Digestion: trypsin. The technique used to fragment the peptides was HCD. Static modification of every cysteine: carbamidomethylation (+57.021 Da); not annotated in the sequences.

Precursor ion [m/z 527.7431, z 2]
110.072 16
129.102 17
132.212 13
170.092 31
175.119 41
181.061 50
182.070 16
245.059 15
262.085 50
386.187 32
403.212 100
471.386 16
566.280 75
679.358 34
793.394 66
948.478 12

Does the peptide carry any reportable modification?
Yes, this peptide carries oxidation on M2.

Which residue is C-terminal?
Arginine [R].

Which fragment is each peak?
m/z 403.21: y3
m/z 566.28: y4
m/z 793.39: y6
m/z 262.09: b2
m/z 175.12: y1
m/z 679.36: y5
m/z 386.19: y3-NH3
m/z 245.06: b2-NH3

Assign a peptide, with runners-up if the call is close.
NM(ox)NIYPMR
ID confidence: 0.99
Other candidates: none

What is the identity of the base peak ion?
It is y3 at m/z 403.212: the last 3 residues (PMR), charge 1+.

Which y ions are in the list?
y1, y3, y4, y5 and y6.

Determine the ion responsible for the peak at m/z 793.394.
m/z 793.394 is assigned as y6, that is, the last 6 residues (NIYPMR), charge 1+.

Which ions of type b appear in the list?
b2.